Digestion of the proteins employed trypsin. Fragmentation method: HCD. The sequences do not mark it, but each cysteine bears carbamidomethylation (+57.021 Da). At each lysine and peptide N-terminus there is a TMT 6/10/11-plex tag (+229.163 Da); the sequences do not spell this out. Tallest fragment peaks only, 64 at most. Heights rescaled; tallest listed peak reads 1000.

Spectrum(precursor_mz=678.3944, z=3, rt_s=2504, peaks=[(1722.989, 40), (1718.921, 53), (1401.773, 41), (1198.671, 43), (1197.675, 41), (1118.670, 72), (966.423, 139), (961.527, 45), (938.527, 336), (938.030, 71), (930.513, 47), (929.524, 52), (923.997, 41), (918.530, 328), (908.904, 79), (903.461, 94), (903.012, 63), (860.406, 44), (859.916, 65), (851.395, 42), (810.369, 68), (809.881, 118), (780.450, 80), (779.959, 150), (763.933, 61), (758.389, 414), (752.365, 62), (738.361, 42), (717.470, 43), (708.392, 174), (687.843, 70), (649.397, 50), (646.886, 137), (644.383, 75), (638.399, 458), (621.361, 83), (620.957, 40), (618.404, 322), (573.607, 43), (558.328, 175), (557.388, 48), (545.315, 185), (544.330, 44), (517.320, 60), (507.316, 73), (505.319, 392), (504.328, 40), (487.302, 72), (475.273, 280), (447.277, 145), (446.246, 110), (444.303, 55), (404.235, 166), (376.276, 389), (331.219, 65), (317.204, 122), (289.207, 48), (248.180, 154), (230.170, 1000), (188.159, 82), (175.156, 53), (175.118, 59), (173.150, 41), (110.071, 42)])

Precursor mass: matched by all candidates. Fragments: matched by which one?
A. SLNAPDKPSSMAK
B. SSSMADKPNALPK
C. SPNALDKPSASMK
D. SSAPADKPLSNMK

Choose D, SSAPADKPLSNMK.

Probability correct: 99%
Explained peaks:
230.17 whole tag
289.21 a1
317.20 b1
376.28 y1
404.24 b2
447.28 a3
475.27 b3
507.32 y2
544.33 int(ADK)
558.33 b7^2+
621.36 y3
638.40 y7^2+
708.39 y4
758.39 b6
763.93 b11^2+
779.96 y10^2+
918.53 y6